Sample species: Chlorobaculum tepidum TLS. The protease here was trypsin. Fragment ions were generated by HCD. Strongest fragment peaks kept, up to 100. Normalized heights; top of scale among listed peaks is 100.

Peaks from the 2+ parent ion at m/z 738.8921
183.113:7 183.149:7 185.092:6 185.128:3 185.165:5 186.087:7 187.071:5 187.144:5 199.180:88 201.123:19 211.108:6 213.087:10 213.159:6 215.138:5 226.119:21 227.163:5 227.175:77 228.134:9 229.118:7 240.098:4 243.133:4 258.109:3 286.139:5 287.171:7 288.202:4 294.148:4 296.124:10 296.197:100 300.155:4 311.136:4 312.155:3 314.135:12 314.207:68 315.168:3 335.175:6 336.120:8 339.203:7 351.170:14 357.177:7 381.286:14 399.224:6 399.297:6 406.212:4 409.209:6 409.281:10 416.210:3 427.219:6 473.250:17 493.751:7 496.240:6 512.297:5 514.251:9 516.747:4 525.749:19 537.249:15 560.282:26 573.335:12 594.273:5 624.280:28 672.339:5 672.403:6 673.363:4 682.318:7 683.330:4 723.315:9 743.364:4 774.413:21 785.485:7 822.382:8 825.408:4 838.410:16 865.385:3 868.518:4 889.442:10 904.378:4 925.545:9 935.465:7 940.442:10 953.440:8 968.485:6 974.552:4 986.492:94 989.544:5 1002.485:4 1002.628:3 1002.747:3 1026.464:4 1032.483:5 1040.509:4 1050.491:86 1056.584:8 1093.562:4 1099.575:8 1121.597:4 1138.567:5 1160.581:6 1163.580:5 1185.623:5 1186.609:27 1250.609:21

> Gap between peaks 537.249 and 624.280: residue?
Peak-to-peak difference 87.031; matches serine (S), residue mass 87.032.

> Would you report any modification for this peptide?
Yes; oxidation on M12.

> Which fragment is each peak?
294.148 y2; 351.170 y3; 537.249 y4; 624.280 y5; 838.410 y7; 953.440 y8; 1050.491 y9; 525.749 y9^2; 1163.580 y10; 1250.609 y11; 227.175 b2; 314.207 b3; 287.171 y3-CH4SO; 473.250 y4-CH4SO; 560.282 y5-CH4SO; 673.363 y6-CH4SO; 774.413 y7-CH4SO; 889.442 y8-CH4SO; 986.492 y9-CH4SO; 1032.483 y9-H2O; 493.751 y9-CH4SO^2; 516.747 y9-H2O^2; 1099.575 y10-CH4SO; 1186.609 y11-CH4SO; 296.197 b3-H2O; 409.281 b4-H2O; 199.180 a2; 183.113 internal LS-H2O; 185.092 internal PD-CO; 187.144 internal TL-CO; 201.123 internal LS; 213.087 internal PD; 215.138 internal TL; 296.124 internal PDT-H2O; 314.135 internal PDT; 427.219 internal LPDT; 514.251 internal PDTLS

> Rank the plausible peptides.
LLSLPDTLSWGM(+15.99)K
Estimated confidence: 99%

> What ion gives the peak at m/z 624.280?
m/z 624.280 represents y5, namely the last 5 residues (SWGMK), charge 1+.

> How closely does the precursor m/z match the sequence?
The m/z calculates to 738.8920, so the error is +0.2 ppm.